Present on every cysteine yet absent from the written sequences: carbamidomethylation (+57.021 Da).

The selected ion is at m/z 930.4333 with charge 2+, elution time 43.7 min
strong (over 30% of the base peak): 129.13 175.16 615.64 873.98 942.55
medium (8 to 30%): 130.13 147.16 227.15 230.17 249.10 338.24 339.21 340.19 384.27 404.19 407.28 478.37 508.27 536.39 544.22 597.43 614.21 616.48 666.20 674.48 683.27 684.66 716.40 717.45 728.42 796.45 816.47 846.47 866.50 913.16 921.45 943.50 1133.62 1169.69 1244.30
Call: EGTNCENLPETHAFLK (90%)
Precursor error: +0.0 ppm; Bond coverage: 7 of 15; From protein: Trehalose synthase/amylase TreS (treS, A0R6E0); Location: 239-254; Protein's organism: Mycolicibacterium smegmatis; Measured neutral mass: 1858.852 Da
Fragment matches:
147.16: y1
407.28: y3
478.37: y4
615.64: y5
716.40: y6
942.55: y8
1169.69: y10
129.13: y1-H2O
597.43: y5-H2O
384.27: b4-H2O
544.22: b5-H2O
921.45: p-H2O 2+
943.50: y8 isotope

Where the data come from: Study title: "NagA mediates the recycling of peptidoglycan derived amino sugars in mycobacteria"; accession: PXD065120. The sample analysed here came from Mycolicibacterium smegmatis. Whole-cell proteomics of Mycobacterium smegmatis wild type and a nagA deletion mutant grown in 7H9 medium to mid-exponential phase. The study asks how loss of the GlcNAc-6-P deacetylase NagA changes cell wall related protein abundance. Cells grown in 7H9 to OD600 0.8, lysed by lysozyme, bead-beating and sonication; proteins run briefly on SDS-PAGE, in-gel trypsin digestion; nanoLC on Orbitrap Fusion, HCD, label-free. Conditions of this sample: material: whole cells; medium: Middlebrook 7H9; time: mid-exponential phase (OD600 0.8); genotype: wild type. The peptides come from proteins digested with trypsin. Instrument: Orbitrap Fusion. MS2 resolution: low (0.5 m/z tolerance).